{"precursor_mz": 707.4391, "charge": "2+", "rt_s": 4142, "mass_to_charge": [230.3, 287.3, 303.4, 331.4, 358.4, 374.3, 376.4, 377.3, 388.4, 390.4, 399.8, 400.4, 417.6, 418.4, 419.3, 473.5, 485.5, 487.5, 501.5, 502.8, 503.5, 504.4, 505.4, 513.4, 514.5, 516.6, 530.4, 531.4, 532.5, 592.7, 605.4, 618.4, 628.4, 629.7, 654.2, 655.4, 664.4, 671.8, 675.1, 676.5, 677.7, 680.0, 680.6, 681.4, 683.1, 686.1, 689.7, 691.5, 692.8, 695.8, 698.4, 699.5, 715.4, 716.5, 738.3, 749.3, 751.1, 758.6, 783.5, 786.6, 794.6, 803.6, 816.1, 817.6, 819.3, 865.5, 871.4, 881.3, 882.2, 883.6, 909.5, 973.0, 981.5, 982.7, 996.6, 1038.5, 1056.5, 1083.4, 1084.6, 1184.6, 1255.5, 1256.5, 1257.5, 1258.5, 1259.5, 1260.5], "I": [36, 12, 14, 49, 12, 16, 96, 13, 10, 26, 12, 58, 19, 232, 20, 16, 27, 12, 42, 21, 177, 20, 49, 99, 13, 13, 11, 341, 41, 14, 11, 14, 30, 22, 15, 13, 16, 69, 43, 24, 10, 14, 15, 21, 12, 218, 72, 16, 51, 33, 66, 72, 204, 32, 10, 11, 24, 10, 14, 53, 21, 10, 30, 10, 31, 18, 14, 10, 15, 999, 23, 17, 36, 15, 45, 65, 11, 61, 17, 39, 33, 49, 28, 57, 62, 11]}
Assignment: [TMT6plex]-TSIPAPLEK[TMT6plex] (0.99)
Modifications: a TMT 6/10/11-plex tag on the N-terminus and a TMT 6/10/11-plex tag on K9 | Precursor error: -0.6 ppm | Intensity explained: 62% | Backbone bonds with an ion: 7 of 8 | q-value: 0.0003 | Taxon: Homo sapiens | Observed mass: 1412.864 Da | Residues whose order the peaks leave open: P6-L7
Peak annotations: 883.6: y6, 531.4: b3, 418.4: b2, 715.4: y4, 503.5: a3, 513.4: b3-H2O, 376.4: y1, 699.5: b5, 1038.5: b8, 400.4: b2-H2O, 786.6: y5, 331.4: b1, 505.4: y2, 996.6: y7, 532.5: b3 13C, 716.5: y4 13C, 628.4: b4, 390.4: a2, 909.5: b7, 681.4: b5-H2O, 419.3: b2 13C, 377.3: y1 13C, 514.5: b3-H2O 13C

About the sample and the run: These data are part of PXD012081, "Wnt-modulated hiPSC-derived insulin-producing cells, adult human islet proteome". Organism: Homo sapiens. Recorded for this sample: run type: fraction series; material: hiPSC-derived pancreatic endocrine cells and adult pancreatic islets (mixed in TMT pool); extract: basic pH reversed-phase peptide fraction. Proteolytic enzyme: trypsin. Mass spectrometer Orbitrap Fusion, fragmentation CID. The fragment scans are low resolution (about ±0.5 m/z).